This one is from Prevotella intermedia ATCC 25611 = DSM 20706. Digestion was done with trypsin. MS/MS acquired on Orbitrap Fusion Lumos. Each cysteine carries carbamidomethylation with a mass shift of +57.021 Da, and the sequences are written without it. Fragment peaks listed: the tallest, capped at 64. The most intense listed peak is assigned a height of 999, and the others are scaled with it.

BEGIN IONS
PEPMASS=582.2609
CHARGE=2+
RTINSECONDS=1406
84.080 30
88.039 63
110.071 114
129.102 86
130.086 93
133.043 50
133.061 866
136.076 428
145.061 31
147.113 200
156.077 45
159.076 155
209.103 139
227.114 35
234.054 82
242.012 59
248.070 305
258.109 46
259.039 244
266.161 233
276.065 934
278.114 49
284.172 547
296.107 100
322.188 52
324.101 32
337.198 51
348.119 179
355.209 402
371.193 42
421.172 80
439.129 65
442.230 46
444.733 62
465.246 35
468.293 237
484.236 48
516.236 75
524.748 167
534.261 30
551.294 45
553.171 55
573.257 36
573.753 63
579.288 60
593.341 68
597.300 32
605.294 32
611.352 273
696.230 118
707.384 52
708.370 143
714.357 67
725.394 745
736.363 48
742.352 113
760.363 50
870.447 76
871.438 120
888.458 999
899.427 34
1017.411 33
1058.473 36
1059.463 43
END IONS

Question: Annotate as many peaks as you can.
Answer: y1 +K (147.113), y2 +H (284.172), y3 +A (355.209), y4 +L (468.293), y5 +E[+14.0157] (611.352), y6 +N (725.394), y7 +Y (888.458), y7²⁺ (444.733), y8²⁺ +C (524.748), b2 +DC (276.065), b3 +Y (439.129), b4 +N (553.171), b5 +E[+14.0157] (696.230), b8 +LAH (1017.411), y1-H2O (129.102), y1-NH3 (130.086), y2-H2O (266.161), y3-H2O (337.198), y5-H2O (593.341), y6-H2O (707.384), y6-NH3 (708.370), y7-H2O (870.447), y7-NH3 (871.438), y8-NH3²⁺ (516.236), a1 (88.039), a2 (248.070), prec-H2O²⁺ (573.257), prec-NH3²⁺ (573.753), internal AH (209.103), internal NE[+14.0157] (258.109), internal YN (278.114), internal CY-CO (296.107), internal LAH (322.188), internal CY (324.101), internal NE[+14.0157]L (371.193), internal YNE[+14.0157] (421.172), internal NE[+14.0157]LA (442.230), internal E[+14.0157]LAH (465.246), imm(K-NH3) (84.080), imm(H) (110.071), imm(C(cam)) (133.043), imm(Y) (136.076)

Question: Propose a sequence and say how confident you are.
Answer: DCYNE[+14.0157]LAHK 90%

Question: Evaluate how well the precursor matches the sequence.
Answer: Taking 582.2611 as the calculated m/z, the error equals -0.4 ppm.

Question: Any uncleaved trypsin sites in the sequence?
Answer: No missed sites.

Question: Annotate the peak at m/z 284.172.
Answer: The signal at m/z 284.172 corresponds to y2, namely the last 2 residues (HK), charge 1+.

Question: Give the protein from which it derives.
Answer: Protein translocase subunit SecE (secE, A0A0H5B2U9), residues 15 to 23.